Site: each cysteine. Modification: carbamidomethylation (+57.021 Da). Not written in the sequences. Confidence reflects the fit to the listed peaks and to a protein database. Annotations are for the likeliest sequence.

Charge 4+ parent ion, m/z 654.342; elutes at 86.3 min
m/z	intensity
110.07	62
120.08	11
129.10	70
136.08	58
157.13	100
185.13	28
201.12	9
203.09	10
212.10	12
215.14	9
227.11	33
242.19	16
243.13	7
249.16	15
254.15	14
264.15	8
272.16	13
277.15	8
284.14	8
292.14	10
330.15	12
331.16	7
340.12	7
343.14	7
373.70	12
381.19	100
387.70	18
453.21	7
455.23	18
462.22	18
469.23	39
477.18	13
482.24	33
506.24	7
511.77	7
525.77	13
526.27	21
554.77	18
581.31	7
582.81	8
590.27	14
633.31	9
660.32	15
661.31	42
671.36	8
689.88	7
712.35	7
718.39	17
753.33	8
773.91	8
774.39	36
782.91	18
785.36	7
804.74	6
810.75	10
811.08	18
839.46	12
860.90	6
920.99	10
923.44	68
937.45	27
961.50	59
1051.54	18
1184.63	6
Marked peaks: 110.07 (Imm-H), 136.08 (Imm-Y), 157.13 (a2), 185.13 (b2), 201.12 (int(LS)), 212.10 (int(PN)), 215.14 (int(TL)), 227.11 (y2), 242.19 (int(LK)), 243.13 (int(LE)), 249.16 (int(IY-CO)), 254.15 (b3-H2O), 272.16 (b3), 277.15 (int(IY)), 284.14 (y3), 292.14 (int(PGH)), 331.16 (b6++), 340.12 (int(SDH)), 343.14 (int(PNM)), 381.19 (y4), 387.70 (b7++), 453.21 (y9-H2O++), 462.22 (y9++), 469.23 (b8++), 477.18 (int(SDHH)), 482.24 (y5), 525.77 (b9++), 526.27 (y10++), 581.31 (y6), 582.81 (y11++), 633.31 (a6), 660.32 (b12-H2O++), 661.31 (b6), 689.88 (y13++), 712.35 (y7), 718.39 (y14++), 773.91 (y15-H2O++), 774.39 (b7), 782.91 (y15++), 810.75 (y22+++), 811.08 (y22+++ isotope), 839.46 (y16++), 920.99 (y17++), 923.44 (y9), 937.45 (b8), 1051.54 (y10)
Suggested sequence: ALSDHHIYLEGTLLKPNMVTPGHA - secure, 99%
Modifications: none
Theoretical neutral mass: 2613.3373 Da
Matched intensity: 78%
From protein: Fructose-bisphosphate aldolase A (ALDOA, P04075)
Position in protein: 216-239
Organism: Homo sapiens
Neutral mass: 2613.339 Da
Order not fixed by the main ion series: A1-L2, D4-H6, T12-L13, P16-N17, H23-A24

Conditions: The sample is from Homo sapiens. Experimental condition: material: saliva; clinical group: healthy; fraction: 2. Fragmentation was done with HCD.